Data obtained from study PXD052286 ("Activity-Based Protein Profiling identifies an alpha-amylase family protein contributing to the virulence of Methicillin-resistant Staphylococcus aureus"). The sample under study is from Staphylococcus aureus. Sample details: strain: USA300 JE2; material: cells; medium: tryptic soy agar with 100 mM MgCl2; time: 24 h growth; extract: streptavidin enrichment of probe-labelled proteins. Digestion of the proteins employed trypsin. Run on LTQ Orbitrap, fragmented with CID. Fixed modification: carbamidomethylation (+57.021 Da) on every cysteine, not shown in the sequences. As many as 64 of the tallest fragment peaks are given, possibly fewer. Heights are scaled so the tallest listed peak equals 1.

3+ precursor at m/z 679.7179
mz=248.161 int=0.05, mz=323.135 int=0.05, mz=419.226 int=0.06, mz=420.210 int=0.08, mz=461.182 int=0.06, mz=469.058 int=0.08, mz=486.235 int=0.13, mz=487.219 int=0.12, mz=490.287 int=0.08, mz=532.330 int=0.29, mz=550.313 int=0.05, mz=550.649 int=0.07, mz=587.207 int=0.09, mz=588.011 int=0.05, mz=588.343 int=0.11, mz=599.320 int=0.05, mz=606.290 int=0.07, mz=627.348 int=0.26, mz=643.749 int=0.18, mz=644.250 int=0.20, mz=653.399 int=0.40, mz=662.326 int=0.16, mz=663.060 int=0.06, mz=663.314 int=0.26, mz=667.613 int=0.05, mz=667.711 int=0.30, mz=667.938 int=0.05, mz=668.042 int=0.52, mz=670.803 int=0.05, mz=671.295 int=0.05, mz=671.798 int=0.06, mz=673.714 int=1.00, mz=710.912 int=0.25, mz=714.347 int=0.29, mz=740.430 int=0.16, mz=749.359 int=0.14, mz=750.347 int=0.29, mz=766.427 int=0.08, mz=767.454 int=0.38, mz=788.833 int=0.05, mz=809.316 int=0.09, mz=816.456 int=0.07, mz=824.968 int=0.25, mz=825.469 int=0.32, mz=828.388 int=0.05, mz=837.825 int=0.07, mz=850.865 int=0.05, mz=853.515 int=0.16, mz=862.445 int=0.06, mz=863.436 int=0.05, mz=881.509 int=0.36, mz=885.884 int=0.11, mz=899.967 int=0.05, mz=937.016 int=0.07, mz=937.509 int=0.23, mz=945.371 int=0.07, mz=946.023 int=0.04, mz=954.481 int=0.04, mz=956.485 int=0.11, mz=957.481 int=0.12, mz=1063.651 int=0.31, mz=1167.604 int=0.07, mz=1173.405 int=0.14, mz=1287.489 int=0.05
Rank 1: QFLDLDNKPILIHTLEK - moderate; else QFLDIDNKPILIHTIEK - very low
Leucine and isoleucine cannot be told apart here.
Neutral mass: 2036.132 Da
Identified fragments for the leading candidate:
mz=248.161 int=0.05 label=?, mz=323.135 int=0.05 label=?, mz=419.226 int=0.06 label=?, mz=420.210 int=0.08 label=?, mz=461.182 int=0.06 label=?, mz=469.058 int=0.08 label=?, mz=486.235 int=0.13 label=b4-H2O, mz=487.219 int=0.12 label=b4-NH3, mz=490.287 int=0.08 label=y4, mz=532.330 int=0.29 label=y9 2+, mz=550.313 int=0.05 label=y14 3+, mz=550.649 int=0.07 label=y14 3+ M+1, mz=587.207 int=0.09 label=?, mz=588.011 int=0.05 label=y15 3+, mz=588.343 int=0.11 label=y15 3+ M+1, mz=599.320 int=0.05 label=b5-H2O, mz=606.290 int=0.07 label=?, mz=627.348 int=0.26 label=y5, mz=643.749 int=0.18 label=?, mz=644.250 int=0.20 label=?, mz=653.399 int=0.40 label=y11 2+, mz=662.326 int=0.16 label=?, mz=663.060 int=0.06 label=?, mz=663.314 int=0.26 label=?, mz=667.613 int=0.05 label=?, mz=667.711 int=0.30 label=?, mz=667.938 int=0.05 label=?, mz=668.042 int=0.52 label=?, mz=670.803 int=0.05 label=?, mz=671.295 int=0.05 label=?, mz=671.798 int=0.06 label=?, mz=673.714 int=1.00 label=precursor-H2O 3+, mz=710.912 int=0.25 label=y12 2+, mz=714.347 int=0.29 label=b6-H2O, mz=740.430 int=0.16 label=y6, mz=749.359 int=0.14 label=?, mz=750.347 int=0.29 label=?, mz=766.427 int=0.08 label=?, mz=767.454 int=0.38 label=y13 2+, mz=788.833 int=0.05 label=?, mz=809.316 int=0.09 label=?, mz=816.456 int=0.07 label=?, mz=824.968 int=0.25 label=?, mz=825.469 int=0.32 label=?, mz=828.388 int=0.05 label=b7-H2O, mz=837.825 int=0.07 label=?, mz=850.865 int=0.05 label=?, mz=853.515 int=0.16 label=y7, mz=862.445 int=0.06 label=?, mz=863.436 int=0.05 label=?, mz=881.509 int=0.36 label=?, mz=885.884 int=0.11 label=?, mz=899.967 int=0.05 label=?, mz=937.016 int=0.07 label=b16-H2O 2+, mz=937.509 int=0.23 label=b16-NH3 2+, mz=945.371 int=0.07 label=?, mz=946.023 int=0.04 label=b16 2+, mz=954.481 int=0.04 label=?, mz=956.485 int=0.11 label=b8-H2O, mz=957.481 int=0.12 label=b8-H2O M+1, mz=1063.651 int=0.31 label=y9, mz=1167.604 int=0.07 label=b10-NH3, mz=1173.405 int=0.14 label=?, mz=1287.489 int=0.05 label=?